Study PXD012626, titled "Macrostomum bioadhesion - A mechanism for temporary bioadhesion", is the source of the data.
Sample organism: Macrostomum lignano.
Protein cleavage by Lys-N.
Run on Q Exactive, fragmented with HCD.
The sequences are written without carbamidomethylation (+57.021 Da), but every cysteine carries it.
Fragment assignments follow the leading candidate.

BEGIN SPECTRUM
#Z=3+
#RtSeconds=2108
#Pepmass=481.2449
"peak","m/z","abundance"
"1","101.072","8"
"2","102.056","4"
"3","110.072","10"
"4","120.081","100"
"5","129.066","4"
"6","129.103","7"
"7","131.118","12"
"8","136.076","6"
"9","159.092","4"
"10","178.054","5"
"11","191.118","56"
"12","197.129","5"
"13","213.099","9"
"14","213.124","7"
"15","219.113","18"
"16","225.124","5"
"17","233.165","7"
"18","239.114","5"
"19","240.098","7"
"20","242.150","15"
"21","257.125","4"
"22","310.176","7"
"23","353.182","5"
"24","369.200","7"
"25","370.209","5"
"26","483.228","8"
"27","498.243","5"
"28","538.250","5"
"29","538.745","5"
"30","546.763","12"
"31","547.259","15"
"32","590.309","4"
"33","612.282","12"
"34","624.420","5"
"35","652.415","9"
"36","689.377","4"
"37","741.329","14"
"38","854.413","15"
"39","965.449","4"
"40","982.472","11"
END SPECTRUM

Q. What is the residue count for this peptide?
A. 12 residues.

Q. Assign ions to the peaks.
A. 120.081 F immonium, 191.118 a2, 219.113 b2, 547.259 y9-NH3^2, 242.150 int(LQ), 854.413 y7, 741.329 y6, 546.763 y9-H2O^2, 612.282 y5, 982.472 y8, 110.072 H immonium, 213.099 y2, 483.228 y8-NH3^2, 101.072 Q immonium, 369.200 y3, 370.209 int(LQQ), 498.243 y4, 257.125 int(QQ), 965.449 y8-NH3, 102.056 E immonium

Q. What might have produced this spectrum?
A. AFLQQLENERHG
ID confidence: 0.99

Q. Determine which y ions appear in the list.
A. y2, y3, y4, y5, y6, y7 and y8.

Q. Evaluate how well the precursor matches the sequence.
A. Calculated m/z 481.2443 implies an error of +1.3 ppm.